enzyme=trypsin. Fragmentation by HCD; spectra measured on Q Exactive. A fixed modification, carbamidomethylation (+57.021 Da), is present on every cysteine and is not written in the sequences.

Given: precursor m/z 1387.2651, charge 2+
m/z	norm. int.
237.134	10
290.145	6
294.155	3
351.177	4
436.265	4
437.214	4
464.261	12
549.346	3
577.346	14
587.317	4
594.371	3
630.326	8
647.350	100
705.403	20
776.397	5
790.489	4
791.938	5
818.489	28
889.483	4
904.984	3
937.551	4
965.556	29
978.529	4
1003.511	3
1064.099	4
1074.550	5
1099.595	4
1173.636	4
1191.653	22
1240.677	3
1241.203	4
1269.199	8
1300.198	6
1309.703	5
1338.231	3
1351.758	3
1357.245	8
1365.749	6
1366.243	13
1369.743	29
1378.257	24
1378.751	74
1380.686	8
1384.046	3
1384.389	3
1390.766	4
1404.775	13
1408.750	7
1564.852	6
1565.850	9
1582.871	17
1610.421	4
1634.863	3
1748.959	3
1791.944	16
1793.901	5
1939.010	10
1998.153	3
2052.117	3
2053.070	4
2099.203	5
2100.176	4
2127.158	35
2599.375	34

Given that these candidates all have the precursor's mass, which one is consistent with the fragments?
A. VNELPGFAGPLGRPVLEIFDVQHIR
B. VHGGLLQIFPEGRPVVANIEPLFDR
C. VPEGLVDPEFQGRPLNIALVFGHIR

(B)
Matching the b and y ions to the spectrum gives 2 for A, 30 for B and 3 for C.

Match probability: 99%
Peak annotations:
- b2, 237.13
- y2, 290.15
- b3, 294.16
- b4, 351.18
- a5, 436.27
- y3, 437.21
- b5, 464.26
- b6, 577.35
- y5-NH3, 630.33
- y5, 647.35
- b7, 705.40
- y6, 776.40
- a8, 790.49
- y14++, 791.94
- b8, 818.49
- y7, 889.48
- y16++, 904.98
- b9, 965.56
- y17++, 978.53
- y8, 1003.51
- b20++, 1064.10
- y9, 1074.55
- y10, 1173.64
- b11, 1191.65
- y22++, 1240.68
- y23++, 1269.20
- b24++, 1300.20
- y12, 1369.74
- p-H2O++, 1378.26
- p-NH3++, 1378.75
- b13, 1404.78
- y14-H2O, 1564.85
- y14-NH3, 1565.85
- y14, 1582.87
- y16-NH3, 1791.94
- y17-NH3, 1939.01
- b19, 1998.15
- y18-NH3, 2052.12
- b20, 2127.16
- b24, 2599.38